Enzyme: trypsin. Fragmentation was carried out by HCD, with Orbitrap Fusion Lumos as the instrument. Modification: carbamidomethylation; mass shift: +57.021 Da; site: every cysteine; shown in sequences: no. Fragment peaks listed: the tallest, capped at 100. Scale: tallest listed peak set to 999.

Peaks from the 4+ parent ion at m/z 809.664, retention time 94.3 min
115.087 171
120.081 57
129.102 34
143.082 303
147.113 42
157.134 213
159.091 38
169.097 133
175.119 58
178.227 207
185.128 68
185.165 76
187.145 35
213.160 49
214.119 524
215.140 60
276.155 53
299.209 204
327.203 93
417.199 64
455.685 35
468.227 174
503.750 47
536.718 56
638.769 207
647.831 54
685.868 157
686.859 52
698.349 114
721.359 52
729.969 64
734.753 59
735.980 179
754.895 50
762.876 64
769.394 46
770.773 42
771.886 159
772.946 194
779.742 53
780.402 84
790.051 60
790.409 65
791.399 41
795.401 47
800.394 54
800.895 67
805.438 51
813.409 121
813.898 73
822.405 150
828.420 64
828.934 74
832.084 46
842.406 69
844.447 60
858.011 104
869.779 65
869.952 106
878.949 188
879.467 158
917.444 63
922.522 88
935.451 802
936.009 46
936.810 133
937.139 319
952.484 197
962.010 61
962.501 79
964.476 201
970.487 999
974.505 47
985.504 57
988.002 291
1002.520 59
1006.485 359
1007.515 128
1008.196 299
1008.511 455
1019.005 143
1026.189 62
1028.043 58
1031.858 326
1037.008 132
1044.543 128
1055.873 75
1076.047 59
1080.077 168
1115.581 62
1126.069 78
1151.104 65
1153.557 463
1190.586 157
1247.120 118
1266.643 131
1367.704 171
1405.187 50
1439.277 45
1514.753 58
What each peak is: 147.113: y1 +K, 276.155: y2 +E, 935.451: y8, 468.227: y8^2, 1006.485: y9 +A, 503.750: y9^2, 1153.557: y10 +F, 1266.643: y11 +L, 1367.704: y12 +T, 1514.753: y13 +F, 1019.005: y18^2, 1126.069: y20^2 +TL, 1190.586: y21^2 +E, 1247.120: y22^2 +L, 936.810: y25^3 +SDI, 970.487: y26^3 +T, 1008.196: y27^3 +I, 1031.858: y28^3 +A, 143.082: b2 +AA, 214.119: b3 +A, 327.203: b4 +I, 1115.581: b21^2, 1151.104: b22^2 +A, 129.102: y1-18, 917.444: y8-18, 115.087: a2, 299.209: a4, 157.134: internal AI-28, 169.097: internal AP, 185.128: internal AI, 187.145: internal IT-28, 215.140: internal IT, 417.199: internal ITSD, 120.081: immonium F, 937.139: y25^3 M+1
Shortlist:
1. AAAITSDILETLGRDGHFTLFAPTNEAFEK (near certain, 99%)